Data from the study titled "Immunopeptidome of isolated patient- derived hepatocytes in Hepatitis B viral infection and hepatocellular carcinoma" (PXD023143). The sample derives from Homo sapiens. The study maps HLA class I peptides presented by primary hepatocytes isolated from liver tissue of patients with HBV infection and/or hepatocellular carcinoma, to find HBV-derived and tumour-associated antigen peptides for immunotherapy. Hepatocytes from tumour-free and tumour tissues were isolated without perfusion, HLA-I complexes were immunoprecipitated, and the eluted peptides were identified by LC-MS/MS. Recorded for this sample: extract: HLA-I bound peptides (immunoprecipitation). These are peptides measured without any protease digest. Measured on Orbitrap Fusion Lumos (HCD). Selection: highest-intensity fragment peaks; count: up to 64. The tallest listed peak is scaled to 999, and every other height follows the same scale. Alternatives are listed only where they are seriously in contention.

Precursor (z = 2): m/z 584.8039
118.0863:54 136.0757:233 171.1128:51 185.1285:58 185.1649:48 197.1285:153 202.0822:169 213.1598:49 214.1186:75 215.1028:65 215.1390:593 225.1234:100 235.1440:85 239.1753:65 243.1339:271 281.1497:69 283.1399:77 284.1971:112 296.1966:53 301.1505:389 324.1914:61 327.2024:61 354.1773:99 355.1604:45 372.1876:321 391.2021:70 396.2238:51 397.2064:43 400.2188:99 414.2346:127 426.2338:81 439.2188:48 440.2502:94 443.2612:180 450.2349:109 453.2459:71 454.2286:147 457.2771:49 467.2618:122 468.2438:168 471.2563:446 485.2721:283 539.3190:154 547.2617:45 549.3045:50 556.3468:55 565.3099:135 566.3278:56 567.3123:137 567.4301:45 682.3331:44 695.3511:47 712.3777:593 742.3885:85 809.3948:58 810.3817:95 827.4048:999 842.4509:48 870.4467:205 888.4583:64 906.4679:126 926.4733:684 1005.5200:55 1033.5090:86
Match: ELVDFRQYV
Confidence: 99%
Runners-up: -
PTMs: none; Formula: C54H81N13O16; Theoretical neutral mass: 1167.5924 Da; Cleavages seen: 6 of 8; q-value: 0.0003; Organism: Homo sapiens
Fragment assignments: y1 at 118.0863, Y immonium at 136.0757, internal LV-CO at 185.1649, internal LV at 213.1598, internal VD at 215.1028, a2 at 215.1390, b2-H2O at 225.1234, b2 at 243.1339, y2 at 281.1497, b3-H2O at 324.1914, b6-NH3²⁺ at 372.1876, b4-H2O at 439.2188, internal DFRQ at 547.2617, y4 at 565.3099, y5-NH3 at 695.3511, y5 at 712.3777, b6-H2O at 742.3885, y6-H2O at 809.3948, y6-NH3 at 810.3817, y6 at 827.4048, b7-H2O at 870.4467, b7 at 888.4583, y7 at 926.4733, b8-H2O at 1033.5090